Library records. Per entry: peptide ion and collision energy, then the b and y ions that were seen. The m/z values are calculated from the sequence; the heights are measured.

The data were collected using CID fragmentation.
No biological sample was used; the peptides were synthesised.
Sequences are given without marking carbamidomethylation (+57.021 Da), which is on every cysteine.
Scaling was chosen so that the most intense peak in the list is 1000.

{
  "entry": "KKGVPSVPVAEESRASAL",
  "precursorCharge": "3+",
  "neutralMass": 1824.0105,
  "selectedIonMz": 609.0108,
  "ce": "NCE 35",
  "peakList": [[203.139, 50, "y2"], [290.171, 20, "y3"], [348.724, 50, "b7++"], [361.208, 30, "y4"], [397.250, 60, "b8++"], [413.287, 70, "b4"], [446.784, 130, "b9++"], [467.235, 50, "y9++"], [482.303, 200, "b10++"], [510.340, 20, "b5"], [516.770, 40, "y10++"], [517.309, 70, "y5"], [546.824, 230, "b11++"], [565.296, 1000, "y11++"], [597.372, 80, "b6"], [604.341, 40, "y6"], [654.862, 70, "b13++"], [658.346, 20, "y13++"], [696.440, 380, "b7"], [706.873, 130, "y14++"], [732.912, 130, "b14++"], [733.384, 310, "y7"], [756.407, 20, "y15++"], [768.431, 330, "b15++"], [793.493, 20, "b8"], [811.947, 620, "b16++"], [847.465, 970, "b17++"], [848.965, 350, "y17++"], [862.427, 120, "y8"], [892.561, 50, "b9"], [933.464, 110, "y9"], [963.599, 20, "b10"], [1032.532, 20, "y10"], [1129.585, 40, "y11"]]
}

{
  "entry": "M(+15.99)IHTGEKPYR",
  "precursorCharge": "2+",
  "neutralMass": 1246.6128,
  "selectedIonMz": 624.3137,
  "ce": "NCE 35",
  "peakList": [[261.127, 56, "b2"], [398.186, 222, "b3"], [435.235, 528, "y3"], [455.726, 56, "b8++"], [494.254, 1000, "y8++"], [499.233, 222, "b4"], [537.258, 111, "b9++"], [550.796, 56, "y9++"], [556.255, 111, "b5"], [563.330, 472, "y4"], [685.297, 250, "b6"], [692.373, 56, "y5"], [749.394, 667, "y6"], [813.392, 167, "b7"], [850.442, 556, "y7"], [987.501, 361, "y8"], [1073.508, 83, "b9"], [1100.585, 28, "y9"]]
}

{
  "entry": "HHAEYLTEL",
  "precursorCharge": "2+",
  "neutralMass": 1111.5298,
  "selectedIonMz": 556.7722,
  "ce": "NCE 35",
  "peakList": [[261.145, 64, "y2"], [275.125, 21, "b2"], [362.192, 128, "y3"], [376.180, 53, "b6++"], [426.704, 128, "b7++"], [475.276, 106, "y4"], [491.225, 1000, "b8++"], [638.340, 117, "y5"], [751.352, 362, "b6"], [852.400, 266, "b7"], [981.442, 106, "b8"]]
}

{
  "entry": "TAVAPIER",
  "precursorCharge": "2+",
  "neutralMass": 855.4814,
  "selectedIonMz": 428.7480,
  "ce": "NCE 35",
  "peakList": [[173.092, 460, "b2"], [257.653, 140, "y4++"], [272.160, 390, "b3"], [343.198, 580, "b4"], [378.224, 10, "y7++"], [417.246, 20, "y3"], [514.298, 680, "y4"], [585.336, 810, "y5"], [684.404, 1000, "y6"]]
}

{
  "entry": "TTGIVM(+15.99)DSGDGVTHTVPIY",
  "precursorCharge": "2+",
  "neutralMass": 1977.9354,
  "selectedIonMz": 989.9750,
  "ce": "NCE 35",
  "peakList": [[295.165, 10, "y2"], [373.208, 30, "b4"], [392.218, 380, "y3"], [472.277, 40, "b5"], [491.286, 30, "y4"], [579.793, 40, "y11++"], [592.334, 10, "y5"], [619.312, 30, "b6"], [623.309, 20, "y12++"], [680.823, 40, "y13++"], [694.312, 50, "b14++"], [729.393, 60, "y6"], [734.339, 60, "b7"], [744.835, 40, "b15++"], [754.340, 30, "y14++"], [794.370, 90, "b16++"], [803.875, 50, "y15++"], [821.371, 50, "b8"], [830.441, 90, "y7"], [842.896, 140, "b17++"], [860.417, 60, "y16++"], [878.392, 40, "b9"], [888.927, 70, "y17++"], [899.438, 730, "b18++"], [929.509, 60, "y8"], [939.451, 20, "y18++"], [993.419, 20, "b10"], [1050.441, 20, "b11"], [1101.557, 80, "y10"], [1149.509, 40, "b12"], [1158.579, 80, "y11"], [1245.611, 100, "y12"], [1250.557, 10, "b13"], [1360.638, 80, "y13"], [1387.616, 40, "b14"], [1488.663, 30, "b15"], [1507.673, 90, "y14"], [1587.732, 1000, "b16"], [1606.742, 50, "y15"]]
}

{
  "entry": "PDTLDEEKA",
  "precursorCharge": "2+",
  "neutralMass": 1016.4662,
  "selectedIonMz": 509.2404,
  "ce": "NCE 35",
  "peakList": [[213.087, 385, "b2"], [218.150, 154, "y2"], [314.135, 308, "b3"], [347.193, 385, "y3"], [352.677, 154, "y6++"], [427.219, 231, "b4"], [464.717, 154, "b8++"], [476.235, 539, "y4"], [542.246, 539, "b5"], [591.262, 539, "y5"], [671.288, 308, "b6"], [704.346, 308, "y6"], [800.331, 539, "b7"], [805.394, 1000, "y7"], [920.421, 385, "y8"]]
}

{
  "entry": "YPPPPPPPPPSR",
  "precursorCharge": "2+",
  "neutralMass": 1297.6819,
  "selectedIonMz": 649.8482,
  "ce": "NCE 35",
  "peakList": [[261.123, 30, "b2"], [325.685, 50, "y6++"], [358.176, 20, "b3"], [374.211, 60, "y7++"], [422.737, 300, "y8++"], [455.229, 10, "b4"], [456.257, 10, "y4"], [471.264, 130, "y9++"], [519.790, 1000, "y10++"], [553.309, 10, "y5"], [568.317, 170, "y11++"], [747.415, 30, "y7"], [844.468, 70, "y8"], [941.520, 60, "y9"], [1038.573, 150, "y10"]]
}

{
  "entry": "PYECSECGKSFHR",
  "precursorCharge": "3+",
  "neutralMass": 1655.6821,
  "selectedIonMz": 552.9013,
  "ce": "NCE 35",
  "peakList": [[175.119, 40, "y1"], [261.123, 110, "b2"], [273.643, 20, "y4++"], [312.178, 30, "y2"], [366.201, 20, "y6++"], [390.166, 60, "b3"], [446.216, 160, "y7++"], [459.246, 50, "y3"], [510.738, 30, "y8++"], [546.278, 140, "y4"], [634.269, 310, "y10++"], [637.229, 20, "b5"], [674.373, 20, "y5"], [698.790, 1000, "y11++"], [731.395, 40, "y6"], [741.792, 100, "b12++"], [766.271, 30, "b6"], [780.322, 690, "y12++"], [891.425, 30, "y7"]]
}

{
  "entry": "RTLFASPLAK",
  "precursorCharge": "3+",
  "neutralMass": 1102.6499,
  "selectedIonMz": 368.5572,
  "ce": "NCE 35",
  "peakList": [[129.582, 100, "b2++"], [147.113, 50, "y1"], [214.647, 500, "y4++"], [258.156, 800, "b2"], [259.658, 450, "b4++"], [293.682, 500, "y6++"], [295.176, 800, "b5++"], [331.234, 250, "y3"], [338.692, 1000, "b6++"], [371.240, 550, "b3"], [387.219, 100, "b7++"], [423.758, 50, "y8++"], [428.287, 1000, "y4"], [474.282, 50, "y9++"], [479.279, 350, "b9++"], [515.319, 900, "y5"], [518.309, 650, "b4"], [586.356, 800, "y6"], [589.346, 450, "b5"], [676.378, 150, "b6"]]
}

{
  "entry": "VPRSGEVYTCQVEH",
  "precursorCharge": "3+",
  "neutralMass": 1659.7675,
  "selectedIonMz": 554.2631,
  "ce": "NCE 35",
  "peakList": [[156.077, 30, "y1"], [192.598, 10, "y3++"], [249.145, 40, "b5++"], [256.627, 10, "y4++"], [285.119, 70, "y2"], [313.666, 70, "b6++"], [336.642, 160, "y5++"], [353.230, 30, "b3"], [363.201, 250, "b7++"], [384.188, 180, "y3"], [387.166, 640, "y6++"], [440.262, 10, "b4"], [444.732, 480, "b8++"], [468.698, 870, "y7++"], [495.256, 650, "b9++"], [497.283, 60, "b5"], [512.246, 330, "y4"], [518.232, 120, "y8++"], [575.271, 170, "b10++"], [626.326, 640, "b6"], [639.301, 200, "b11++"], [654.780, 30, "y11++"], [672.277, 840, "y5"], [688.835, 220, "b12++"], [725.394, 930, "b7"], [732.830, 30, "y12++"], [753.356, 230, "b13++"], [773.325, 1000, "y6"], [781.357, 120, "y13++"], [888.457, 340, "b8"], [936.388, 250, "y7"], [989.505, 60, "b9"]]
}

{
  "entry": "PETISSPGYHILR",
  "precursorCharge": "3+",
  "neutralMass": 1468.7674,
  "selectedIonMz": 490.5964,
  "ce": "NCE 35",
  "peakList": [[175.119, 42, "y1"], [227.103, 389, "b2"], [269.677, 125, "y4++"], [288.203, 83, "y2"], [328.150, 153, "b3"], [351.208, 56, "y5++"], [379.719, 28, "y6++"], [401.287, 167, "y3"], [428.245, 750, "y7++"], [441.234, 56, "b4"], [471.761, 194, "y8++"], [515.277, 625, "y9++"], [528.266, 28, "b5"], [535.251, 111, "b10++"], [538.346, 222, "y4"], [571.819, 361, "y10++"], [591.793, 56, "b11++"], [615.298, 14, "b6"], [622.343, 1000, "y11++"], [686.865, 319, "y12++"], [701.409, 42, "y5"], [758.431, 83, "y6"], [769.373, 42, "b8"], [855.484, 292, "y7"], [932.436, 14, "b9"], [942.516, 56, "y8"], [1029.548, 208, "y9"], [1069.495, 14, "b10"]]
}

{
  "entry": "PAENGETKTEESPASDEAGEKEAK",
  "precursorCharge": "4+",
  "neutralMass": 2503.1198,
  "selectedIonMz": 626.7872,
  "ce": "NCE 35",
  "peakList": [[218.150, 140, "y2"], [238.147, 30, "y4++"], [244.801, 10, "y7+++"], [298.140, 70, "b3"], [331.179, 30, "y6++"], [355.168, 10, "y10+++"], [366.698, 150, "y7++"], [411.198, 30, "y12+++"], [412.183, 60, "b4"], [431.219, 110, "y8++"], [440.209, 40, "y13+++"], [464.722, 20, "b9++"], [469.204, 20, "b5"], [475.287, 50, "y4"], [488.733, 70, "y9++"], [529.243, 60, "b10++"], [532.249, 100, "y10++"], [559.920, 70, "y16+++"], [567.767, 30, "y11++"], [593.765, 90, "b11++"], [598.247, 160, "b6"], [602.618, 100, "y17+++"], [604.330, 40, "y5"], [616.294, 190, "y12++"], [636.301, 90, "y18+++"], [637.281, 110, "b12++"], [659.810, 310, "y13++"], [661.352, 290, "y6"], [685.807, 20, "b13++"], [698.322, 150, "y20+++"], [699.294, 100, "b7"], [719.985, 30, "b21+++"], [721.326, 110, "b14++"], [724.331, 280, "y14++"], [732.389, 190, "y7"], [736.336, 300, "y21+++"], [763.000, 660, "b22+++"], [764.842, 50, "b15++"], [779.351, 1000, "y22+++"], [786.679, 110, "b23+++"], [788.852, 190, "y15++"], [803.030, 690, "y23+++"], [822.355, 250, "b16++"], [827.389, 140, "b8"], [839.376, 480, "y16++"], [861.431, 50, "y8"], [886.876, 160, "b17++"], [903.424, 30, "y17++"], [922.395, 30, "b18++"], [953.947, 60, "y18++"], [976.458, 60, "y9"], [1015.427, 90, "b20++"], [1046.979, 30, "y20++"], [1063.490, 30, "y10"], [1079.475, 50, "b21++"], [1104.001, 20, "y21++"], [1186.522, 10, "b11"], [1231.580, 20, "y12"], [1273.554, 40, "b12"]]
}

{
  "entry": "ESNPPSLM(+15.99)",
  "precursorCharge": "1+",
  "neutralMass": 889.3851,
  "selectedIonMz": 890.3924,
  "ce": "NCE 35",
  "peakList": [[463.222, 40, "y4"], [560.275, 1000, "y5"], [612.262, 20, "b6"], [674.318, 180, "y6"], [725.346, 180, "b7"]]
}